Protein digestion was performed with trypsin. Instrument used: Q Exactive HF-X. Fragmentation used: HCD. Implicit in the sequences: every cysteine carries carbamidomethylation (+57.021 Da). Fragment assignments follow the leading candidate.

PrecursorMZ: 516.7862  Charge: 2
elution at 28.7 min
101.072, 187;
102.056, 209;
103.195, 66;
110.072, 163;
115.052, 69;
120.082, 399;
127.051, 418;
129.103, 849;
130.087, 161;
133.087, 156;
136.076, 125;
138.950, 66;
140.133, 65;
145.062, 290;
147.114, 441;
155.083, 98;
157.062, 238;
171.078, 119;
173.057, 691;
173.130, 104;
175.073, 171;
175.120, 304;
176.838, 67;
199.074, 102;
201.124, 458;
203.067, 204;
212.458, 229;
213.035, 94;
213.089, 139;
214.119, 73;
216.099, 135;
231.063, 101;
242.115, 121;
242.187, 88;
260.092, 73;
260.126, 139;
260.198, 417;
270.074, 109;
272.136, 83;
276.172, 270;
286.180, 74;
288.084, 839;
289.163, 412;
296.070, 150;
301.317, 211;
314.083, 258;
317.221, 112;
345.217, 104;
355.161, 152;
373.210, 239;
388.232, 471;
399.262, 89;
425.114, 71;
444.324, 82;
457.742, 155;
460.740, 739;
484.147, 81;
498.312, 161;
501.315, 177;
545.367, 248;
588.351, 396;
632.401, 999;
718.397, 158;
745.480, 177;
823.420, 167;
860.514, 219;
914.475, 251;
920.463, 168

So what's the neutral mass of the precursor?
Mass (neutral) 1031.558 Da, computed as (m/z − 1.00728) × 2.

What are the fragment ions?
147.114: y1 | 260.198: y2 | 444.324: y4 | 545.367: y5 | 632.401: y6 | 745.480: y7 | 860.514: y8 | 173.057: b2 | 288.084: b3 | 129.103: y1-H2O | 130.087: y1-NH3 | 242.187: y2-H2O | 270.074: b3-H2O | 145.062: a2 | 260.092: a3 | 242.115: internal STA-H2O | 260.126: internal STA | 286.180: internal TAI | 373.210: internal LSTA | 399.262: internal TAIL

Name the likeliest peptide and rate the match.
GDDLSTAILK, very high, 99%

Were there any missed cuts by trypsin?
No site was missed.